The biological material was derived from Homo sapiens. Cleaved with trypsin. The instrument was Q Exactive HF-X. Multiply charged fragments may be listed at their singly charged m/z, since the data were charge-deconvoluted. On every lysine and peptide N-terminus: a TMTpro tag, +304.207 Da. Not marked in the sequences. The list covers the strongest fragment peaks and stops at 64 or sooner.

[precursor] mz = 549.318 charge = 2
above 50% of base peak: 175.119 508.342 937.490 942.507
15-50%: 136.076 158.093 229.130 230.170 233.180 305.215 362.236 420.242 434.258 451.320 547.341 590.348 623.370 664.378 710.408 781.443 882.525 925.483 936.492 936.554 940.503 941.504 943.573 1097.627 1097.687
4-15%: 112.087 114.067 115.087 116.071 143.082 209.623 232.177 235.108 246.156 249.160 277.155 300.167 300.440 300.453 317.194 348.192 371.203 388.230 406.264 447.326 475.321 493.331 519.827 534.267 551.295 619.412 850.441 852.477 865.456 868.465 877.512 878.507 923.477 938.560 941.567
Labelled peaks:
m/z 175.119: y1 +R
m/z 246.156: y2 +A
m/z 317.194: y3 +A
m/z 388.230: y4 +A
m/z 551.295: y5 +Y
m/z 664.378: y6 +L
m/z 434.258: b1 +E
m/z 547.341: b2 +L
m/z 710.408: b3 +Y
m/z 781.443: b4 +A
m/z 852.477: b5 +A
m/z 158.093: y1-NH3
m/z 229.130: y2-NH3
m/z 300.167: y3-NH3
m/z 371.203: y4-NH3
m/z 534.267: y5-NH3
m/z 406.264: a1
m/z 1097.627: prec
m/z 348.192: internal-LYA
m/z 112.087: immonium R-NH3
m/z 136.076: immonium Y
m/z 305.215: intact tag
Potential peptides:
* ELYAAAR | 99%
Cleavages seen: 6 of 6 | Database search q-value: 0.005 | Source protein: Malonyl-CoA-acyl carrier protein transacylase, mitochondrial (MCAT, Q8IVS2) | Position in protein: 89-95 | Protein's organism: Homo sapiens | Observed mass: 1096.621 Da